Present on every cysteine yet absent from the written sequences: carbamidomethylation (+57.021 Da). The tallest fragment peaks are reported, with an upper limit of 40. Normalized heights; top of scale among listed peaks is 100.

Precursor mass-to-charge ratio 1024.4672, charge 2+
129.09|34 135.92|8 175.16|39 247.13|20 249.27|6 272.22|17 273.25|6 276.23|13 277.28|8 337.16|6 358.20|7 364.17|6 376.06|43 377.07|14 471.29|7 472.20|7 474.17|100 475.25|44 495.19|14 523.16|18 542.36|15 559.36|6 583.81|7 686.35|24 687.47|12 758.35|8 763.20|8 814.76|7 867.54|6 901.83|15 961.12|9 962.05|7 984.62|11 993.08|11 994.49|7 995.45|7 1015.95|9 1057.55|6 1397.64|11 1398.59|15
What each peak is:
175.16,y1
247.13,b2
358.20,b3-H2O
376.06,b3
474.17,y4
495.19,a4
523.16,b4
686.35,y6
687.47,y6 isotope
901.83,y15^2+
1397.64,y12
Assignment: MDEFKPEDELKPDPSDR
ID confidence: 0.99
Mods: none; Elemental formula: C87H134N22O33S; Precursor mass error: -0.3 ppm; Observed mass: 2046.920 Da; Stretches of unproven order: M1-D2, P6-K11, P12-D13, P14-D16

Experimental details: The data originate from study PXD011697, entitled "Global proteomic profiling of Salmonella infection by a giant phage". Sample details: organism: Salmonella enterica serovar Typhimurium; material: cells; medium: M9CA medium with glucose. The protease here was trypsin. Data were collected on Orbitrap Fusion Lumos. The fragment scans are low resolution (about ±0.5 m/z).